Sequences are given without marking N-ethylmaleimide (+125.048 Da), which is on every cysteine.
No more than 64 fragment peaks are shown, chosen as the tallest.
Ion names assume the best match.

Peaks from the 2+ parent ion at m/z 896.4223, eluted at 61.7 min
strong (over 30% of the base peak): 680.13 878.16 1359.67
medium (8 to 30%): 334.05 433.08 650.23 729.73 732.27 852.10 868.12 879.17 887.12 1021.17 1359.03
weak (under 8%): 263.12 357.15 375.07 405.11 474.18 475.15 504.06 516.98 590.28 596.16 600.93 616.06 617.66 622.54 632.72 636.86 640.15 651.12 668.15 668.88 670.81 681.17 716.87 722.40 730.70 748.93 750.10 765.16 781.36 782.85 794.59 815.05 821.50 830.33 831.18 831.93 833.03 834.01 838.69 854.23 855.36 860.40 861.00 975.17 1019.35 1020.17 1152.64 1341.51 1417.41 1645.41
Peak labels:
ion	m/z
y3 +TVR	375.07
y4 +V	474.18
y6 +EE	732.27
y7 +Q	860.40
y10²⁺ +DTD	596.16
y12 +PA	1359.67
y12²⁺	680.13
y13²⁺ +V	729.73
b2 +DF	263.12
b3 +A	334.05
b4 +V	433.08
b13	1417.41
y3-H2O	357.15
y12-H2O	1341.51
a4	405.11
parent-H2O²⁺	887.12
What it could be:
  DFAVPADTDQEEVTVR (prob. 99%)
Mods: none
Elemental formula: C76H118N20O30
Theoretical neutral mass: 1790.8323 Da
Error: -1.2 ppm
Explained intensity: 51%
Backbone bonds with an ion: 8 of 15
Neutral mass: 1790.830 Da
Order not fixed by the main ion series: D1-F2, P5-A6, D7-D9, T14-R16

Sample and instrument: The proteins were cleaved with trypsin. Acquisition: CID on Orbitrap Fusion Lumos. Fragment tolerance: 0.5 m/z.